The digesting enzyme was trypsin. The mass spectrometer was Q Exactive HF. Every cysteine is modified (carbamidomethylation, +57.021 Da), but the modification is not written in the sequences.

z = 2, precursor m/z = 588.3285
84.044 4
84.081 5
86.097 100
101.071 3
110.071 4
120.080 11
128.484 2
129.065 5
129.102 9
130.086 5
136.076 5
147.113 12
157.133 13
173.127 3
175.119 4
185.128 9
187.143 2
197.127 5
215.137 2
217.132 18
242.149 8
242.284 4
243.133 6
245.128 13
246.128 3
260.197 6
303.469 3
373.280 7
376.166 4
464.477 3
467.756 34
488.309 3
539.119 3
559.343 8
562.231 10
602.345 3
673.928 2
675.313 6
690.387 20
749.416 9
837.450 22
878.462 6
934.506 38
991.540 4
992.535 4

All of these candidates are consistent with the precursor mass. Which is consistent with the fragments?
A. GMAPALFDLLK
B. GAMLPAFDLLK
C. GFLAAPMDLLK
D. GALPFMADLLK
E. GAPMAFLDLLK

Answer: D
Per candidate, the matched b and y ions number 4 for A, 5 for B, 4 for C, 11 for D and 5 for E.

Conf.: almost certain
What each peak is:
86.097	imm L/I
934.506	y8+
467.756	y8++
837.450	y7+
690.387	y6+
217.132	internal-PF-CO
157.133	internal-AL-CO
245.128	internal-PF
147.113	y1+
120.080	imm F
562.231	internal-PFMAD
129.102	y1-H2O+
185.128	internal-AL
559.343	y5+
242.149	b3+
373.280	y3+
260.197	y2+
675.313	internal-PFMADL
84.081	imm K-NH3
130.086	y1-NH3+
129.065	b2+
376.166	internal-PFM
101.071	a2+
488.309	y4+